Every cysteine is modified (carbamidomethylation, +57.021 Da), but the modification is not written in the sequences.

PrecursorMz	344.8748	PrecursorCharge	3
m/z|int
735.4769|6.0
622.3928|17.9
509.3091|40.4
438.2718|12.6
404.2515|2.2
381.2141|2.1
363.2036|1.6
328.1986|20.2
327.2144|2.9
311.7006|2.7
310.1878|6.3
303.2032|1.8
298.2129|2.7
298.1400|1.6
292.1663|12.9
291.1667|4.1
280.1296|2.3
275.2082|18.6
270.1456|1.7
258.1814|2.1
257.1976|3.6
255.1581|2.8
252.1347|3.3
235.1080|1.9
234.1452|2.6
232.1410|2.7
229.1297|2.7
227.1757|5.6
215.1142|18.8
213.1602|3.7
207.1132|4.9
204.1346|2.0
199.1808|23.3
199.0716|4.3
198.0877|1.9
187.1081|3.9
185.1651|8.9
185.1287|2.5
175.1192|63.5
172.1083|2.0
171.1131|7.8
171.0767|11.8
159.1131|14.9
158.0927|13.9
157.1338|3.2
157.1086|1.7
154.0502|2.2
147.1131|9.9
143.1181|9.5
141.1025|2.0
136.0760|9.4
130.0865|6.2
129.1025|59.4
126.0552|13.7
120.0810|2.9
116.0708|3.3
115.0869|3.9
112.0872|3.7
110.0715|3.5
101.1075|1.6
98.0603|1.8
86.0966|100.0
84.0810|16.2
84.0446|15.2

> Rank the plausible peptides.
[-18.0106]-ESVLIAYKK
Estimated confidence: 0.99

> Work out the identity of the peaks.
84.0446 = a1, 84.0810 = immonium K-NH3, 86.0966 = immonium L/I, 101.1075 = immonium K, 129.1025 = y1-H2O, 130.0865 = y1-NH3, 136.0760 = immonium Y, 147.1131 = y1, 157.1338 = int IA-CO, 159.1131 = int SV-CO, 171.0767 = a2, 185.1287 = int IA, 185.1651 = int VL-CO, 187.1081 = int SV, 199.0716 = b2, 199.1808 = int LI-CO, 207.1132 = int AY-CO, 213.1602 = int VL, 227.1757 = int LI, 235.1080 = int AY, 255.1581 = y4 2+, 257.1976 = y2-H2O, 258.1814 = y2-NH3, 270.1456 = a3, 275.2082 = y2, 280.1296 = b3-H2O, 292.1663 = int YK, 298.1400 = b3, 298.2129 = int LIA, 311.7006 = y5 2+, 363.2036 = int AYK, 438.2718 = y3, 509.3091 = y4, 622.3928 = y5, 735.4769 = y6

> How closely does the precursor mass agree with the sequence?
The expected m/z is 344.8745, making the error +1.0 ppm.

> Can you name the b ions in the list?
b2 and b3.

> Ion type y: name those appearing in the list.
y1, y2, y3, y4, y5 and y6.

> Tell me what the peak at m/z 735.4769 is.
m/z 735.4769 corresponds to y6, i.e. the last 6 residues (LIAYKK), charge 1+.